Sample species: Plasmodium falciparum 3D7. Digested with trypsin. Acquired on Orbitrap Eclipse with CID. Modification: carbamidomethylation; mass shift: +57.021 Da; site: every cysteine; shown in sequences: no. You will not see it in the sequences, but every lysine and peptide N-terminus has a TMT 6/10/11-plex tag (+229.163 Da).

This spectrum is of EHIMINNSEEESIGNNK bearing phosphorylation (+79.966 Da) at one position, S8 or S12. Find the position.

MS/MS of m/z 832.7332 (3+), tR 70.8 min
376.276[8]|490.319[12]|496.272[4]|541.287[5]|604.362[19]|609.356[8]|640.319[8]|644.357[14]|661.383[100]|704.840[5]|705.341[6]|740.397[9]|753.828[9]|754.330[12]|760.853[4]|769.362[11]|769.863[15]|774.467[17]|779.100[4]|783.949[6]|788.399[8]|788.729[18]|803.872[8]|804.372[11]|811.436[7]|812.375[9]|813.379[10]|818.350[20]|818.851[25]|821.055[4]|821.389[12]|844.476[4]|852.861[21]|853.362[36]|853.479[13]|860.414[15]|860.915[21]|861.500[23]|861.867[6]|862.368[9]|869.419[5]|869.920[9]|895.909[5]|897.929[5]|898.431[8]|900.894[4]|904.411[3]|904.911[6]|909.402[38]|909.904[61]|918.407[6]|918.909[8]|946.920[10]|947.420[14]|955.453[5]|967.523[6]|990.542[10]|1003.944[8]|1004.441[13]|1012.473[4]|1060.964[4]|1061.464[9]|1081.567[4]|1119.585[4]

The modified site is S8, giving EHIMINNS[Phospho]EEESIGNNK. The signal assigned to b11++ at 818.350, y6 at 861.500 and y7 at 990.542 is compatible with S8 and not with S12.

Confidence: high, 99%
Annotation: y1 = 376.276, y2 = 490.319, y3 = 604.362, y4 = 661.383, y5 = 774.467, y6 = 861.500, y7 = 990.542, y8 = 1119.585, b2 = 496.272, b3 = 609.356, b4 = 740.397, b5 = 853.479, b6 = 967.523, b7 = 1081.567, b7++ = 541.287, b10++ = 753.828, b11++ = 818.350, b12++ = 861.867, b13++ = 918.407, b14++ = 946.920, b15++ = 1003.944, b16++ = 1060.964, y4-NH3 = 644.357, y6-NH3 = 844.476, b9-H3PO4++ = 640.319, b10-H3PO4++ = 704.840, b11-H3PO4++ = 769.362, b12-H2O++ = 852.861, b13-H3PO4++ = 869.419, b13-H2O++ = 909.402, b14-H3PO4++ = 897.929, b10-H3PO4++ isotope = 705.341, b10++ isotope = 754.330, b11-H3PO4++ isotope = 769.863, b11++ isotope = 818.851, b12-H2O++ isotope = 853.362, b12++ isotope = 862.368, b13-H3PO4++ isotope = 869.920, b14-H3PO4++ isotope = 898.431, b13-H2O++ isotope = 909.904, b13++ isotope = 918.909, b14++ isotope = 947.420, b15++ isotope = 1004.441, b16++ isotope = 1061.464